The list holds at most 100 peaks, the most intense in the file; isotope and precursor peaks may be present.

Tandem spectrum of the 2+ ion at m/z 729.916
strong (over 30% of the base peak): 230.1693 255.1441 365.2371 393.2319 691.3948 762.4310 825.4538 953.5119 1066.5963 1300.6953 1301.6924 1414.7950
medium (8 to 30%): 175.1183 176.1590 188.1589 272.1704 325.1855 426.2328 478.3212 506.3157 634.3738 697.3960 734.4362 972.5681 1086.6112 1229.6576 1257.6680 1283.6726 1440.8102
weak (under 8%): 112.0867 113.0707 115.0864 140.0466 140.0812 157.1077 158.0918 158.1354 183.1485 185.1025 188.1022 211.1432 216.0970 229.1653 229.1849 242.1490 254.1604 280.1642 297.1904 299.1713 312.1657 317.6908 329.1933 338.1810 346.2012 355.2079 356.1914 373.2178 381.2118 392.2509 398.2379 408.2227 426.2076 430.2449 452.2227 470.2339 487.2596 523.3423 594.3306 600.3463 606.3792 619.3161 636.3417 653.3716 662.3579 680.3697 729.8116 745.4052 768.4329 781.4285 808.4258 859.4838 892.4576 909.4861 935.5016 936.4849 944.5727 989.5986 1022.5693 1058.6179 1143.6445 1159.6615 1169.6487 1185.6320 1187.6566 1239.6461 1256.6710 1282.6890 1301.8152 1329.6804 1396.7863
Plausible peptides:
#1 (tmt)-YLQGAPLNTPR (99%)
Modifications: a TMT 6/10/11-plex tag on the N-terminus; Formula: C63[13C]4H108N17[15N]O18; Monoisotopic mass: 1457.8194 Da; Intensity explained: 67%; Backbone bonds with an ion: 10 of 10; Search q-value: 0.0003; Protein: VWFA domain-containing protein (NEMVEDRAFT_v1g207953, A7S7E3); Location: 7638-7648; Protein's organism: Nematostella vectensis; Measured neutral mass: 1457.817 Da
Assigned peaks:
m/z 230.1693: intact tag
m/z 762.4310: b5
m/z 393.2319: b1
m/z 1066.5963: y10
m/z 255.1441: y2-NH3
m/z 953.5119: y9
m/z 825.4538: y8
m/z 691.3948: b4
m/z 365.2371: a1
m/z 506.3157: b2
m/z 272.1704: y2
m/z 634.3738: b3
m/z 697.3960: y6
m/z 734.4362: a5
m/z 325.1855: internal PLN
m/z 175.1183: y1
m/z 972.5681: b7
m/z 1086.6112: b8
m/z 478.3212: a2
m/z 426.2328: internal PLNT
m/z 112.0867: imm(R-NH3)
m/z 936.4849: y9-NH3
m/z 680.3697: y6-NH3
m/z 183.1485: internal PL-CO
m/z 373.2178: y3
m/z 768.4329: y7
m/z 1187.6566: b9
m/z 356.1914: y3-NH3
m/z 606.3792: a3
m/z 211.1432: internal PL
m/z 158.0918: y1-NH3
m/z 470.2339: y4-NH3
m/z 216.0970: internal NT
m/z 944.5727: a7
m/z 487.2596: y4
m/z 935.5016: y9-H2O
m/z 355.2079: y3-H2O
m/z 859.4838: b6
m/z 1169.6487: b9-H2O
m/z 1159.6615: a9
m/z 745.4052: b5-NH3
m/z 1058.6179: a8
m/z 808.4258: y8-NH3
m/z 157.1077: y1-H2O
m/z 254.1604: y2-H2O
m/z 242.1490: internal LQ
m/z 188.1022: internal NT-CO
m/z 299.1713: internal LQG
m/z 600.3463: y5

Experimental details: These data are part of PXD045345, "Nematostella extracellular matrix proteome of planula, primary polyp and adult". Origin (species): Nematostella vectensis. Experimental condition: material: decellularized mesoglea (extracellular matrix). Protease: trypsin. The instrument was Q Exactive.